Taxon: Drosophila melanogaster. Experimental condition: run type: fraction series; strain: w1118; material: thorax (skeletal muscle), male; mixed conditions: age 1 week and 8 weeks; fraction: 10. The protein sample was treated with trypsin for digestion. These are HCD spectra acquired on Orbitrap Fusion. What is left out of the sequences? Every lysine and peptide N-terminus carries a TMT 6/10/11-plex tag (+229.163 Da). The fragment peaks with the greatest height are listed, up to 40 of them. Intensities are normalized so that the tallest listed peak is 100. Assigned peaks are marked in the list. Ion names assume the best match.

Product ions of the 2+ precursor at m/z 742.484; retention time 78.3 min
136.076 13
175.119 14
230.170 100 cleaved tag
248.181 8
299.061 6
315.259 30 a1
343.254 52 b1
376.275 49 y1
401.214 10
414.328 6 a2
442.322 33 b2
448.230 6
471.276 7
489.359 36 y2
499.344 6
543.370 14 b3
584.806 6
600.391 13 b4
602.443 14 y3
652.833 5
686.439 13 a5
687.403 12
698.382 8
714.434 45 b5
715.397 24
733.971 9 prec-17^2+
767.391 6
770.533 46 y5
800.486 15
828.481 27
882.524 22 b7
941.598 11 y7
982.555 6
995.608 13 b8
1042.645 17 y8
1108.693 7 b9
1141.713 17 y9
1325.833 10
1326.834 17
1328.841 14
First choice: IVTGNPAILK
Match confidence: 99%
Modifications: only the fixed ones
Molecular formula: C63[13C]8H124N14[15N]2O17
Calculated monoisotopic mass: 1482.9539 Da
Share of listed intensity explained: 71%
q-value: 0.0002
From protein: RE18748p (Mterf4, Q8SXK0)
Protein positions: 76-85
Order taken from the database: P6-A7